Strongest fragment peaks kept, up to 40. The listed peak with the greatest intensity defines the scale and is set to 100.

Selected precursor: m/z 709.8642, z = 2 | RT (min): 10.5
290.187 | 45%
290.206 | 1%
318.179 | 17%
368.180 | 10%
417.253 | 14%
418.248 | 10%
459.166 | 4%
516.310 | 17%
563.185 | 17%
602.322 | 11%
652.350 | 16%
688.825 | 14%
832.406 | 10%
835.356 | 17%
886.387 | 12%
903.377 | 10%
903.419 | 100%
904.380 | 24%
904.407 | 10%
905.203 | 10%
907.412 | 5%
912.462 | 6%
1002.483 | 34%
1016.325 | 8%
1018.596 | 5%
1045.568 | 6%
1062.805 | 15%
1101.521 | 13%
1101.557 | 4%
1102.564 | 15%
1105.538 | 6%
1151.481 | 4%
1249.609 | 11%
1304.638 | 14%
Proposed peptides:
  [+57.0215]-LFVVPTDESQAR, probability 35%
Fragment ions:
290.187 a2
318.179 b2
417.253 b3
516.310 b4
886.387 y8-NH3
903.419 y8
1002.483 y9
1101.557 y10

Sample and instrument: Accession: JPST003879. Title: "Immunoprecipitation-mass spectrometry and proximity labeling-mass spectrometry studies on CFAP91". This one is from Mus musculus. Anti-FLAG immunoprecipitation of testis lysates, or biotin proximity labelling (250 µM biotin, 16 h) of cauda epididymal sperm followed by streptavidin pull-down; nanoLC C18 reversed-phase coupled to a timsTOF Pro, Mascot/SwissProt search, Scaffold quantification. Recorded for this sample: method: nanoLC-MS/MS, timsTOF Pro. Proteolytic enzyme: trypsin.